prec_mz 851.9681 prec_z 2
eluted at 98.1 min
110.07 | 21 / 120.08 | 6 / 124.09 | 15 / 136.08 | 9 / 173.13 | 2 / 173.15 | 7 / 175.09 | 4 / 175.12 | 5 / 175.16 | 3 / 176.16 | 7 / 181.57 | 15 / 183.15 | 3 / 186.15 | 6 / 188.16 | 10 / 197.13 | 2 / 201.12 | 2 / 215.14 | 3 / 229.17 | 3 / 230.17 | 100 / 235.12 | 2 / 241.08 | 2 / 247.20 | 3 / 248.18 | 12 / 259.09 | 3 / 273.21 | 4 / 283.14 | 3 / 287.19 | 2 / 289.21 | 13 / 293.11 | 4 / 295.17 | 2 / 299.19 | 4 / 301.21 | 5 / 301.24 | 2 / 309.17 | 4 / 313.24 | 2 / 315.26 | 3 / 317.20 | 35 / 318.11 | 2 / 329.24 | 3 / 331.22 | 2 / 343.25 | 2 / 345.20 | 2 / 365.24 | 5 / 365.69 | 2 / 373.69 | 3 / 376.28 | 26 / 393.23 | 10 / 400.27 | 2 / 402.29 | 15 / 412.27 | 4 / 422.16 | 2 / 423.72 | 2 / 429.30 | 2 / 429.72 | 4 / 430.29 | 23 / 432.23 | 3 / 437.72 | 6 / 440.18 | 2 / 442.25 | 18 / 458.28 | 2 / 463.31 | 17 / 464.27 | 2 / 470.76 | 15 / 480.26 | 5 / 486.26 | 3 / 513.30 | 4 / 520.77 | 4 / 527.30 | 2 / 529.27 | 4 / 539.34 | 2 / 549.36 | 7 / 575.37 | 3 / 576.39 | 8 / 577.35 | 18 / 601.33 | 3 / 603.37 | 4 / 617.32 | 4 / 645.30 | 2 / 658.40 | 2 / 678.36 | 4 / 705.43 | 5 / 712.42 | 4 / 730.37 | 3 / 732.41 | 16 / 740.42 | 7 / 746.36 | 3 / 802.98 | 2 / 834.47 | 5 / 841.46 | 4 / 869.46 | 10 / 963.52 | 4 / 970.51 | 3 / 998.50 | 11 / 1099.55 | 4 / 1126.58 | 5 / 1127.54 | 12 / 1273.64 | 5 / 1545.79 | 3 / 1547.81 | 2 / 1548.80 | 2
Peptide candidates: {"(tmt)-SIFYEEEISK(tmt)": "firm"}
Theoretical neutral mass: 1701.9231 Da; Mass error: -0.9 ppm; Cleavages seen: 9 of 9; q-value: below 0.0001; From protein: Serine/threonine-protein kinase MRCK alpha (Cdc42bpa, Q3UU96); Precursor neutral mass: 1701.922 Da; Order not shown by the fragments: none
Annotated peaks:
imm. F 120.08
imm. Y 136.08
cleaved tag 230.17
a1 289.21
b1 317.20
y1 376.28
a2 402.29
b2-H2O 412.27
int(YEE) 422.16
b2 430.29
int(FYE) 440.18
y2 463.31
a3 549.36
y3 576.39
b3 577.35
y4 705.43
a4 712.42
b4 740.42
y5 834.47
a5 841.46
b5 869.46
y6 963.52
a6 970.51
b6 998.50
a7 1099.55
y7 1126.58
b7 1127.54
y8 1273.64

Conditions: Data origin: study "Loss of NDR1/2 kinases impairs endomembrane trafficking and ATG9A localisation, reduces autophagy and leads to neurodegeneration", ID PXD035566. The analysed material came from Mus musculus. Experimental condition: strain: C57BL/6J background; material: hippocampus; time: postnatal day 20; extract: total proteome (phospho-enrichment flow-through), high-pH reversed-phase fraction; tmt mix: 5 control and 5 Ndr1/2 double knockout hippocampi; fraction: high-pH fraction 4. Proteins were proteolysed with trypsin. Tandem mass spectra were obtained on Orbitrap Eclipse by means of HCD fragmentation.